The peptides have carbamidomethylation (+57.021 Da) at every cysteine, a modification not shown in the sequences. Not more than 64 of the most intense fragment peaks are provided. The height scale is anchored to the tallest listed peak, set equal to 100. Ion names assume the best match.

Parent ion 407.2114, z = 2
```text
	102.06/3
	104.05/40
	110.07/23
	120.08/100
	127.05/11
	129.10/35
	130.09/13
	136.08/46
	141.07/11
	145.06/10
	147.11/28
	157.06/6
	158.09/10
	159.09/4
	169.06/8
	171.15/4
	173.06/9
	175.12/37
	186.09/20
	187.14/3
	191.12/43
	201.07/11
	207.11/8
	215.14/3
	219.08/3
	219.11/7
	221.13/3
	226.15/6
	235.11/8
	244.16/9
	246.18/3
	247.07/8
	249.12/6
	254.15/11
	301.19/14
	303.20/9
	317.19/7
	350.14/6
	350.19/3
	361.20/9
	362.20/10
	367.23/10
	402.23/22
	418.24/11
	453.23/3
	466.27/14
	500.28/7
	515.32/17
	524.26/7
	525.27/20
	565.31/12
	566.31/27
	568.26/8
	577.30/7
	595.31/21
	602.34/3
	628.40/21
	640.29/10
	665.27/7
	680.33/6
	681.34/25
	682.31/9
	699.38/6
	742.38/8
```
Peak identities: 147.11 [y1 +K], 246.18 [y2 +V], 303.20 [y3 +G], 466.27 [y4 +Y], 595.31 [y5 +E], 742.38 [y6 +F], 219.11 [b2 +AF], 129.10 [y1-H2O], 130.09 [y1-NH3], 577.30 [y5-H2O], 191.12 [a2], 350.14 [EYG internal], 102.06 [immonium E], 120.08 [immonium F], 136.08 [immonium Y]
Best hit: AFEYGVK
Chance of being right: 0.99
Mods: none; Molecular formula: C39H56N8O11; Calculated mass: 812.4069 Da; Precursor mass error: +1.7 ppm; Share of listed intensity explained: 39%; Backbone bonds with an ion: 6 of 6; Neutral mass: 812.408 Da; Residues the ladder does not order: none

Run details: The biological material was derived from Homo sapiens. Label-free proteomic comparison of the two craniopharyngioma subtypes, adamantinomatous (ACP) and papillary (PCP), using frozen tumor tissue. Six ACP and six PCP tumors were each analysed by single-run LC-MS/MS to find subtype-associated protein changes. The digesting enzyme was trypsin. Instrument used: Q Exactive Plus. Fragmentation used: HCD.